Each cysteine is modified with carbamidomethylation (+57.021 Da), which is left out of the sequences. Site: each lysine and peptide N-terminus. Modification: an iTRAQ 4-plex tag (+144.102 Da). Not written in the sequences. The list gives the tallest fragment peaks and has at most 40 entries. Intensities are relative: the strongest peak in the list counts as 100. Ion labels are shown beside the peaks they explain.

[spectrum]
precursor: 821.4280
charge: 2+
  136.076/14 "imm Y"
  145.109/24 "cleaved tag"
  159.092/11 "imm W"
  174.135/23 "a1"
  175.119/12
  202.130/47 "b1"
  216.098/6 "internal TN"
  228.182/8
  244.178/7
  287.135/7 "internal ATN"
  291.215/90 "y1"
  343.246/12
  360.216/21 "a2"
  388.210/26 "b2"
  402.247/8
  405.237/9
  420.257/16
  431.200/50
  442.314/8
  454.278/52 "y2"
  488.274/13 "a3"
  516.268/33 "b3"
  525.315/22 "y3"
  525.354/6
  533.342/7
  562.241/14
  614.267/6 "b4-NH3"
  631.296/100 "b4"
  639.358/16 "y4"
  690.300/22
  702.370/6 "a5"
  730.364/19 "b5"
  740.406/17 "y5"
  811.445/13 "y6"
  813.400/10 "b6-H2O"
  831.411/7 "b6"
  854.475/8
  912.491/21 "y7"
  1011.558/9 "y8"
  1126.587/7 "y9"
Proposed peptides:
1) GWQDVTATNAYK [99%]
Formula: C68[13C]6H112N18[15N]2O22; Monoisotopic mass: 1640.8402 Da; Error: +0.8 ppm; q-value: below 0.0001; Source protein: Tumor protein D52 (Tpd52, Q62393); Residues: 125-136; Observed mass: 1640.841 Da; Order not shown by the fragments: none

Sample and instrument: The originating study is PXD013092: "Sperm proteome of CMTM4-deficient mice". The sample was taken from Mus musculus. The sample: material: sperm; itraq mix: Cmtm4 knockout and wild type. The peptides come from proteins digested with trypsin. Acquired on Q Exactive.